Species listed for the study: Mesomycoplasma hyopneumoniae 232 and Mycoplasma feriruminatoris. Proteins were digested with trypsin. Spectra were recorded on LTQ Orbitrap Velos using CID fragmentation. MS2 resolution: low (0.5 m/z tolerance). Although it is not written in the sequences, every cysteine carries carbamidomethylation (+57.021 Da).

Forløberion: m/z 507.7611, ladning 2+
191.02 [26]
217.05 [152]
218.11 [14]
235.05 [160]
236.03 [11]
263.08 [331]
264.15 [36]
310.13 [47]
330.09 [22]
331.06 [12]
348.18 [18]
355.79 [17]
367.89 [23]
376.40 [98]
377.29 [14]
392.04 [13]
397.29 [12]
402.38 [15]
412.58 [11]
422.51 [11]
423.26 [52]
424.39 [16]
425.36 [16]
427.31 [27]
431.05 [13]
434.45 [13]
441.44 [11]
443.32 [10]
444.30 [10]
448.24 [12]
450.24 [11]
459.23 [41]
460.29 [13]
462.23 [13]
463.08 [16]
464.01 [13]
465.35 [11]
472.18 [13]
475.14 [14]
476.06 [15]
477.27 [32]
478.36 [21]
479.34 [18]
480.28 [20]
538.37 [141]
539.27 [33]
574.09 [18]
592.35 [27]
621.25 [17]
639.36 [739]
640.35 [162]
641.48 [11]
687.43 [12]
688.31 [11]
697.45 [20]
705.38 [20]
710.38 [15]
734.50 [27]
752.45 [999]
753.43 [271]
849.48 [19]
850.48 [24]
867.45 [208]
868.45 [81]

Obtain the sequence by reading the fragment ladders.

For the precursor at m/z 507.7611 in charge state 2+, the neutral mass is 1013.508 Da.

y ions read from the C-terminal end; the starting point is water plus a proton (19.018):
y2 310.13: +291.11 = a gap that fits C(+57.02) + M, or K/Q + Y (order open)
y3 423.26: +113.13 = L/I
y4 538.37: +115.11 = D
y5 639.36: +100.99 = T
y6 752.45: +113.09 = L/I
y7 867.45: +115.00 = D
Step from the last y ion to MH+: 147.06 = F

b ladder (N-terminus first), start = proton (1.007):
b2 263.08: +262.07 = a gap that fits D + F, or D + M(+15.99), or M + M, or V + Y (order open)
b3 376.40: +113.32 = L/I
b4 477.27: +100.87 = T
b5 592.35: +115.08 = D
b7 868.45: +276.10 = a gap that fits E + F, or E + M(+15.99), or L/I + Y (order open)
From: last b ion; to: whole peptide (MH+ - H2O); difference: 128.05 = K/Q

From b 868.45, y 310.13 and the neutral mass: 163.06 = Y

The spectrum is assigned to FDITDLYK, calculated mass 1013.507 Da. The ladders do not distinguish L from I or K from Q.

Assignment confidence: confident
Peak annotations:
m/z 752.45: y6
m/z 639.36: y5
m/z 263.08: b2
m/z 753.43: y6 13C
m/z 867.45: y7
m/z 640.35: y5 13C
m/z 235.05: a2
m/z 538.37: y4
m/z 376.40: b3
m/z 868.45: b7
m/z 423.26: y3
m/z 310.13: y2
m/z 459.23: b4-18
m/z 539.27: y4 13C
m/z 477.27: b4
m/z 734.50: y6-18
m/z 592.35: b5
m/z 367.89: y6-18^2
m/z 424.39: y3 13C
m/z 377.29: b3 13C
m/z 460.29: b4-18 13C